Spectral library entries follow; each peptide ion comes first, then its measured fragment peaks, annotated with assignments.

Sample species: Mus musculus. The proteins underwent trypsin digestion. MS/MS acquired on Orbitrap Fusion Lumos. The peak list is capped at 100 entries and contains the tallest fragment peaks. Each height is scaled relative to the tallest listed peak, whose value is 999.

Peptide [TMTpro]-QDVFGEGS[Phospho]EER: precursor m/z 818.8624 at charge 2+
1382.615, 999; 769.873, 659 "parent-H3PO4++"; 1364.594, 225; 991.447, 193 "y9-H3PO4"
548.300, 172 "b2"; 175.119, 150 "y1"; 152.057, 141; 304.161, 125 "y2"
559.247, 100 "y5-H3PO4"; 778.879, 88; 647.368, 86 "b3"; 136.062, 85
654.356, 85; 1399.623, 74; 794.436, 68 "b4"; 1106.473, 67 "y10-H3PO4"
230.170, 66; 305.214, 59 "whole tag"; 980.500, 58 "b6"; 433.273, 58 "b1"
112.050, 55; 892.379, 55 "y8-H3PO4"; 745.311, 53 "y7-H3PO4"; 456.257, 49
451.320, 49; 760.869, 47; 216.088, 43; 1309.575, 43
1411.615, 35; 851.458, 32 "b5"; 434.257, 32; 822.429, 31
433.204, 29 "y3"; 826.413, 29; 473.304, 28; 1065.493, 27
270.664, 26; 1209.582, 26; 542.220, 26; 158.092, 25 "y1-NH3"
312.049, 25; 388.288, 24; 181.588, 24; 641.393, 24
821.424, 23; 330.059, 23; 835.402, 22; 676.381, 21
981.471, 19; 688.290, 19 "y6-H3PO4"; 1009.458, 19; 952.505, 19 "a6"
728.285, 18; 405.278, 18 "a1"; 619.372, 18 "a3"; 1291.558, 18
1235.583, 17 "b9-H3PO4"; 548.374, 17; 136.076, 17; 1234.530, 17
272.172, 17; 232.083, 17; 174.038, 16; 241.082, 16
761.361, 16; 864.358, 16; 256.093, 16; 1361.579, 16
1089.448, 16; 502.226, 15 "y4-H3PO4"; 547.340, 15; 1351.606, 14
248.194, 14; 110.071, 14; 213.087, 14; 961.436, 14
1032.517, 13; 199.108, 13; 255.145, 13; 415.193, 13 "y3-H2O"
702.914, 13; 766.442, 13 "a4"; 322.241, 12; 425.131, 12
697.358, 12; 296.088, 12; 973.437, 12; 383.694, 12
1397.607, 12; 439.230, 12; 1349.580, 12; 385.135, 11
167.081, 11; 185.092, 11; 941.445, 11; 746.876, 11
933.458, 11; 169.097, 11; 227.102, 10; 185.056, 10
P(correct): 0.99

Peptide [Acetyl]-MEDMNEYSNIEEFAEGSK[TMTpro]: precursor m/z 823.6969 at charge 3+
451.320, 999 "y1"; 717.446, 883; 595.373, 750 "y3"; 604.362, 552
120.081, 473 "immonium F"; 245.077, 416; 418.128, 327 "b3"; 724.416, 320 "y4"
305.214, 298 "whole tag"; 566.346, 267; 538.352, 264 "y2"; 792.253, 230 "b6"
230.170, 223; 174.058, 208 "b1"; 388.288, 200; 152.056, 186
776.483, 175; 914.525, 175; 795.453, 171 "y5"; 576.365, 170
548.373, 166; 136.062, 163; 227.066, 155; 244.092, 151
136.075, 144 "immonium Y"; 146.063, 138 "a1"; 300.119, 124; 491.278, 124
259.092, 114; 1087.591, 112; 371.156, 104; 679.430, 99
303.101, 98 "b2"; 706.404, 96 "y4-H2O"; 181.580, 93; 689.451, 92
434.257, 90; 942.518, 89 "y6"; 199.071, 89; 885.536, 87
241.082, 86; 169.097, 85; 201.087, 82; 716.444, 80
1200.604, 80 "y8"; 499.215, 78; 183.149, 71; 112.050, 70
418.298, 67; 549.167, 65 "b4"; 450.317, 65; 202.082, 64
490.161, 64 "internal-EDMN"; 423.256, 62; 396.151, 62; 282.108, 59
175.119, 58; 1071.564, 58 "y7"; 217.081, 58; 141.102, 57
258.108, 56 "internal-AEG"; 357.140, 56; 407.156, 55 "internal-NEY"; 388.745, 55
1235.659, 55; 167.081, 54; 315.166, 53 "internal-SNI"; 485.199, 52
231.097, 51; 243.134, 51; 603.359, 50; 224.103, 49
228.134, 49; 110.071, 49; 155.081, 48; 774.915, 48
200.139, 48; 388.183, 47; 240.098, 46 "internal-AEG-H2O"; 215.139, 46
232.177, 46; 378.141, 45; 353.145, 45; 195.076, 44
1252.450, 44 "b10-NH3"; 312.049, 43; 226.082, 43; 226.119, 42
601.191, 41; 628.254, 40; 249.123, 39; 457.767, 38
494.188, 38 "internal-NEYS"; 201.123, 38; 246.090, 38; 845.503, 37
1079.398, 36; 582.283, 36; 219.113, 36; 211.144, 36
P(correct): 0.99